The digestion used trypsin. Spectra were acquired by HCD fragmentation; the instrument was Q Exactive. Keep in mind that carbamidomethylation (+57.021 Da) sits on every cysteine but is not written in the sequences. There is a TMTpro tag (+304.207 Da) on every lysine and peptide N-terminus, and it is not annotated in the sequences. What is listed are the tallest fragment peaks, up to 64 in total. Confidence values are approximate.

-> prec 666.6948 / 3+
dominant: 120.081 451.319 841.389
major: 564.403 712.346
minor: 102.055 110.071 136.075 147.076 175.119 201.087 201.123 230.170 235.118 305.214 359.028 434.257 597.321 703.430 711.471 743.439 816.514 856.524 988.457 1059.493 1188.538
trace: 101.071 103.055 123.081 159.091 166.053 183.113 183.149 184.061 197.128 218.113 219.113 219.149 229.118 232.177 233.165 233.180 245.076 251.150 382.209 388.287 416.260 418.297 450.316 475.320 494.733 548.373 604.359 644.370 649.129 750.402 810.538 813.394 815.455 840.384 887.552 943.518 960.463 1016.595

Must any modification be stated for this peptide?
Yes, the peptide is modified: deamidation on N3.

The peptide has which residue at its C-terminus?
It is lysine (K).

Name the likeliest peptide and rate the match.
EYN(deam)EFAEVFLK (secure)

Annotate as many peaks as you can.
120.081 (immonium F), 841.389 (b4), 451.319 (y1), 564.403 (y2), 712.346 (b3), 988.457 (b5), 201.087 (int(AE)), 711.471 (y3), 102.055 (immonium E), 136.075 (immonium Y), 434.257 (b1), 305.214 (cleaved tag), 1059.493 (b6), 1188.538 (b7), 597.321 (b2), 201.123 (int(EV-CO)), 813.394 (a4), 960.463 (a5), 229.118 (int(EV)), 245.076 (int(N(deam)E)), 219.113 (int(FA)), 810.538 (y4)

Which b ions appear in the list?
b1, b2, b3, b4, b5, b6 and b7.

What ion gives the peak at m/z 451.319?
The m/z 451.319 peak is y1, meaning the last residue (K), charge 1+.

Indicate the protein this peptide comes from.
Importin-7 (IPO7, O95373), residues 284 to 294.

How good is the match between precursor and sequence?
Referenced to the computed m/z of 666.6954, the error is -0.9 ppm.